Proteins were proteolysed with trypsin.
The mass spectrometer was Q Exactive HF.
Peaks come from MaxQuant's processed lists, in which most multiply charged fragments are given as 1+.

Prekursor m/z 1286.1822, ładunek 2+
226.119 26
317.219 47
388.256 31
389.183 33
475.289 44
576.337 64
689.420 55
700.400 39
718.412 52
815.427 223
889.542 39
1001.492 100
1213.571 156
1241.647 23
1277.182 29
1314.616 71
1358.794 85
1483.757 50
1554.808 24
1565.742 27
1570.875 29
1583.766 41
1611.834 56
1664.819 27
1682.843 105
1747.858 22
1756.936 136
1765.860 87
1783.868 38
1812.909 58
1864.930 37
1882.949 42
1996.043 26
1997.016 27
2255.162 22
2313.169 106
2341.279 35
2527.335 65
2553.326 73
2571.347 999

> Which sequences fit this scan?
TELSLRN(deam)GEPDTPATVTVITSAGIK
ID confidence: confident

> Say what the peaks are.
{"2571.347": "prec", "815.427": "b(7)", "1213.571": "b(11)", "1756.936": "y(18)", "1682.843": "b(16)", "1001.492": "b(9)", "1765.860": "b(17)-H2O", "1358.794": "y(14)", "1314.616": "b(12)", "576.337": "y(6)", "689.420": "y(7)", "317.219": "y(3)", "475.289": "y(5)", "1882.949": "b(18)", "1583.766": "b(15)", "889.542": "y(9)", "700.400": "b(6)", "1783.868": "b(17)", "1864.930": "b(18)-H2O", "2341.279": "y(23)", "388.256": "y(4)", "1570.875": "y(16)", "1277.182": "prec-H2O^2+", "1565.742": "b(15)-H2O", "1664.819": "b(16)-H2O", "1996.043": "b(19)", "2255.162": "b(22)"}

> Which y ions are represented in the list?
y3, y4, y5, y6, y7, y9, y14, y16, y18 and y23.

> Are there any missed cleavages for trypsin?
Missed cleavage count: 1; located after R6.